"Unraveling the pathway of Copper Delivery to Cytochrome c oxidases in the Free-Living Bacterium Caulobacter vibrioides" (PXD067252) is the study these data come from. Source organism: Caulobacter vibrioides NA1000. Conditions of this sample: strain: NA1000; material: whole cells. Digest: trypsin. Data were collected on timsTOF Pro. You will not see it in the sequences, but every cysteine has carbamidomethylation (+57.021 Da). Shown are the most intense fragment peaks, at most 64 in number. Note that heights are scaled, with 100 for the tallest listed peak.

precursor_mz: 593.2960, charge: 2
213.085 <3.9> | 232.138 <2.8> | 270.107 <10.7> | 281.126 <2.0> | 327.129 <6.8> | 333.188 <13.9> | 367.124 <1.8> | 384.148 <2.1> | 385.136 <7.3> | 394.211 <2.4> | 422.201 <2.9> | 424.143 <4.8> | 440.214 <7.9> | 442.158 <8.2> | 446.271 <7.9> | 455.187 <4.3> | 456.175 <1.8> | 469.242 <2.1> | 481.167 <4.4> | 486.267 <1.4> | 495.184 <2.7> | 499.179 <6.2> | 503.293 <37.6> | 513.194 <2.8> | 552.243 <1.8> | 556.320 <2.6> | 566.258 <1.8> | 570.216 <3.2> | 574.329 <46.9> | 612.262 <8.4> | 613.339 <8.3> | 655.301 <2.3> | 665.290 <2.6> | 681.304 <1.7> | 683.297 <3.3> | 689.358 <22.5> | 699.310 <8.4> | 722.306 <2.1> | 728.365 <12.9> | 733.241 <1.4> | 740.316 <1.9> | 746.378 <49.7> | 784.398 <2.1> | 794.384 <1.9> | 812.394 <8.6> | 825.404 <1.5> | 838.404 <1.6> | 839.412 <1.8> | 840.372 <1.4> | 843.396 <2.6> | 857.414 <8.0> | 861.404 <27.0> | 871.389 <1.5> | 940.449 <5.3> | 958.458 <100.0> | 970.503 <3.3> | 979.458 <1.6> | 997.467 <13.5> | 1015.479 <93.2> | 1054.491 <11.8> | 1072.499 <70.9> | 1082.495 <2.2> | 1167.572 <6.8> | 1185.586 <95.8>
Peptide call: IGGPDGDAGLTGR, 0.99
Modifications: none; Theoretical neutral mass: 1184.5786 Da; Bonds covered: 11 of 12; Source protein: Methionine adenosyltransferase (metK, A0A0H3C5U2); Residues: 253-265
Marked peaks: 958.458 = y10, 1185.586 = parent, 1015.479 = y11, 1072.499 = y12, 746.378 = y8, 574.329 = y6, 503.293 = y5, 861.404 = y9, 689.358 = y7, 333.188 = y3, 997.467 = y11-H2O, 728.365 = y8-H2O, 1054.491 = y12-H2O, 270.107 = internal GPD, 612.262 = b7, 446.271 = y4, 440.214 = b5, 385.136 = internal PDGD, 327.129 = internal GGPD, 940.449 = y10-H2O, 213.085 = internal PD, 683.297 = b8, 422.201 = b5-H2O, 513.194 = internal PDGDAG, 232.138 = y2, 556.320 = y6-H2O, 665.290 = b8-H2O, 843.396 = y9-H2O, 655.301 = a8, 722.306 = b9-H2O, 740.316 = b9, 456.175 = internal PDGDA, 486.267 = y5-NH3